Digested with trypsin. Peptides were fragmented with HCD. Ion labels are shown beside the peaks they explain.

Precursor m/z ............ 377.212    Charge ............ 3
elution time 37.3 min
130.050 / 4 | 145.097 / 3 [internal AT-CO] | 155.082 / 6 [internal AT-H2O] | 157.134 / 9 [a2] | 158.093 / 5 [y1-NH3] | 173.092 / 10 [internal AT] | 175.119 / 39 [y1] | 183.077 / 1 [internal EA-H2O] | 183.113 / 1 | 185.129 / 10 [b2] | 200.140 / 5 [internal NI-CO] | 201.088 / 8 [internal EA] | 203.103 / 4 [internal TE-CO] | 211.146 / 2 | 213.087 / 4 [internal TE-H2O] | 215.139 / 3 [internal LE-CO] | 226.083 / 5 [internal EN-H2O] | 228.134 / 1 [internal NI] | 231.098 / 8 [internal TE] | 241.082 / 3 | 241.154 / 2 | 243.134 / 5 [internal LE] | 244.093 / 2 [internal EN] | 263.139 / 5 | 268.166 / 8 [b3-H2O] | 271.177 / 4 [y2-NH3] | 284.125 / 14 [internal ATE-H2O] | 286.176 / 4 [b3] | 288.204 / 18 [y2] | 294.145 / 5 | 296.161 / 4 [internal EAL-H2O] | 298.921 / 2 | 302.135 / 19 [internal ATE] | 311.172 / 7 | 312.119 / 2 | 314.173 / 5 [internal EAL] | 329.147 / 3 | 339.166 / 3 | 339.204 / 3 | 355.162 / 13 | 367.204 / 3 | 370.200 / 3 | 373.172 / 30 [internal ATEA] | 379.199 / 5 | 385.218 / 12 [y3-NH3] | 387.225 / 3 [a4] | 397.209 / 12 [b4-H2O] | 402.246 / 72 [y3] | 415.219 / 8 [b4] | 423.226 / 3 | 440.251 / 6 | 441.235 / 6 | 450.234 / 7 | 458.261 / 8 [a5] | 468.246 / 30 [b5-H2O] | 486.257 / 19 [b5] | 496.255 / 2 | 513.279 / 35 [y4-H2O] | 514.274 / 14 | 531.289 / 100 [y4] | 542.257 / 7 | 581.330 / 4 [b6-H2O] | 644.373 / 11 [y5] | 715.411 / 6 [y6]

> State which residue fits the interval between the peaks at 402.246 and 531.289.
Observed 129.043, residue mass 129.043, matched to glutamate (E).

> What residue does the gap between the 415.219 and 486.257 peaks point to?
The step is 71.038; alanine (A) has residue mass 71.037 and matches it.

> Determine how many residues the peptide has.
Length: 10 residues.

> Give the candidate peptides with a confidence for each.
IATEALENIR (prob. 0.98)

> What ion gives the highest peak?
The identity of the m/z 531.289 peak is y4: the last 4 residues (ENIR), charge 1+.

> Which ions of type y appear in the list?
y1, y2, y3, y4, y5 and y6.

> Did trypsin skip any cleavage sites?
Zero.